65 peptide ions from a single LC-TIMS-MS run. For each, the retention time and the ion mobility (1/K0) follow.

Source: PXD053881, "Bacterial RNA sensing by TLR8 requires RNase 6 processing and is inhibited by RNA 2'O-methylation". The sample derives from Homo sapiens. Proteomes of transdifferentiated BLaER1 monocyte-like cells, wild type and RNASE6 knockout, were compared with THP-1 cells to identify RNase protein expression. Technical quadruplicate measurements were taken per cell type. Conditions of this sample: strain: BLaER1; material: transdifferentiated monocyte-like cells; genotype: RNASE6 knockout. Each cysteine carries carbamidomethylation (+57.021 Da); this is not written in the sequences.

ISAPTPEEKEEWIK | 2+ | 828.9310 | 41.7 min | 1.076
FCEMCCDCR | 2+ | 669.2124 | 16.5 min | 0.928
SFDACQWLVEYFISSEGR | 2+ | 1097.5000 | 94.2 min | 1.182
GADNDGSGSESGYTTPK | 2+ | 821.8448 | 10.1 min | 0.997
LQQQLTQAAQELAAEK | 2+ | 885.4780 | 62.1 min | 1.144
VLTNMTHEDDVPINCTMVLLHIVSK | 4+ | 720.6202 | 83.7 min | 0.976
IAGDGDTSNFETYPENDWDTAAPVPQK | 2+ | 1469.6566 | 68.6 min | 1.359
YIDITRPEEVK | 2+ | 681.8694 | 34.3 min | 1.007
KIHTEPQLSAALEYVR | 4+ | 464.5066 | 53.3 min | 0.805
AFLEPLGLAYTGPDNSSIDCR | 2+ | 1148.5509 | 81.1 min | 1.236
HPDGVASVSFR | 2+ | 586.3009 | 23.3 min | 0.886
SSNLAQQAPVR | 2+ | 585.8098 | 15.0 min | 0.890
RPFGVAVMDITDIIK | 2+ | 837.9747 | 83.4 min | 1.100
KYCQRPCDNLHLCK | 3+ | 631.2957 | 12.6 min | 0.851
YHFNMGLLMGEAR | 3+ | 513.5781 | 69.8 min | 0.759
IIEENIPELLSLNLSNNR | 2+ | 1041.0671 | 86.7 min | 1.178
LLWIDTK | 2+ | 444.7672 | 60.4 min | 0.792
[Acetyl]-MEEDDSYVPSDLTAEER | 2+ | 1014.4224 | 71.0 min | 1.161
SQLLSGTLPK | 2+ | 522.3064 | 40.4 min | 0.856
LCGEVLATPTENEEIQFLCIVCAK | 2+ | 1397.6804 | 87.7 min | 1.376
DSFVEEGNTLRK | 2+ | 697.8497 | 25.8 min | 0.985
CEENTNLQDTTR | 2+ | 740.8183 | 10.7 min | 0.965
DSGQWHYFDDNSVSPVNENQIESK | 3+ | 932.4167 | 65.1 min | 0.956
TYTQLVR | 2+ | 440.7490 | 19.1 min | 0.809
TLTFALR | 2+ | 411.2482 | 48.7 min | 0.745
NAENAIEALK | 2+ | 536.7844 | 34.7 min | 0.851
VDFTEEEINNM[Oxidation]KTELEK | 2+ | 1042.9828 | 46.0 min | 1.198
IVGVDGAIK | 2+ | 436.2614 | 9.8 min | 0.816
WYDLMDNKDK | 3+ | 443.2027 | 40.2 min | 0.745
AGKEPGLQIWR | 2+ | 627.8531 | 37.8 min | 0.921
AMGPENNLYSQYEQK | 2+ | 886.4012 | 43.0 min | 1.067
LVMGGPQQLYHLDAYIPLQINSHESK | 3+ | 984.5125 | 81.6 min | 1.179
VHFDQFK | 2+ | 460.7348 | 20.3 min | 0.791
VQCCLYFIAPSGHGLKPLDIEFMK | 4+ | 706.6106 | 82.7 min | 0.956
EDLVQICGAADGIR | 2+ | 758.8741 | 58.9 min | 0.982
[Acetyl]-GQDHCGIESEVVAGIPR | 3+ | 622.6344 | 57.6 min | 0.891
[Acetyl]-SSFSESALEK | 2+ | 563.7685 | 45.1 min | 0.877
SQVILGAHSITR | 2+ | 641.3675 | 24.9 min | 0.989
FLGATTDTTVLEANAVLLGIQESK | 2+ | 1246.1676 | 89.0 min | 1.345
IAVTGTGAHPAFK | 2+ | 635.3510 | 22.6 min | 0.970
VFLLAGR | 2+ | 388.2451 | 44.7 min | 0.760
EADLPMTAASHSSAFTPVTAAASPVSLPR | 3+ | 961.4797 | 74.0 min | 1.031
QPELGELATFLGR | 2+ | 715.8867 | 83.7 min | 0.979
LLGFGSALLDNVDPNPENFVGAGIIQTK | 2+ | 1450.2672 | 91.8 min | 1.414
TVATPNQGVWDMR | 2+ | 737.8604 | 49.0 min | 0.979
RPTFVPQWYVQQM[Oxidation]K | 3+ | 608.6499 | 54.3 min | 0.868
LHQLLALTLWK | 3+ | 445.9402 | 75.2 min | 0.768
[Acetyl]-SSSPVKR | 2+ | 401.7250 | 5.9 min | 0.766
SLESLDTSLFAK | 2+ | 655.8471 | 70.2 min | 0.946
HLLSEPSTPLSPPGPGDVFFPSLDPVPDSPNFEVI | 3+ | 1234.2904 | 94.8 min | 1.121
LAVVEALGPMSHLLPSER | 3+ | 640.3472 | 81.8 min | 0.826
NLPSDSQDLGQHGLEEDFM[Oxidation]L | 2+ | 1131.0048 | 77.2 min | 1.191
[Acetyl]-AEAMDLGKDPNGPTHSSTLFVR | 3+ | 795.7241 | 63.1 min | 0.971
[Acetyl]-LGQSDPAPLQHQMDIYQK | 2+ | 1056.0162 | 54.4 min | 1.188
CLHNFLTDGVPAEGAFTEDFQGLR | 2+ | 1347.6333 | 83.8 min | 1.337
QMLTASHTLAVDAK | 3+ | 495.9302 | 30.6 min | 0.837
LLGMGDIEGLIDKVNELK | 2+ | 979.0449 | 90.4 min | 1.159
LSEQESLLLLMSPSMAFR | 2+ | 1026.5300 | 91.0 min | 1.203
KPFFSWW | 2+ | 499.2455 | 84.4 min | 0.828
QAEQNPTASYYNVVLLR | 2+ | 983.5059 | 70.4 min | 1.144
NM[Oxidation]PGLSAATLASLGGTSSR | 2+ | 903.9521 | 64.0 min | 1.085
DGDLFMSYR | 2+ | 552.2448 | 57.1 min | 0.856
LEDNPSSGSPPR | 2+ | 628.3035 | 9.9 min | 0.912
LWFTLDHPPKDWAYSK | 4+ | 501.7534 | 71.4 min | 0.804
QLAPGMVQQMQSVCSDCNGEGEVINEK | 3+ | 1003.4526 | 65.1 min | 1.044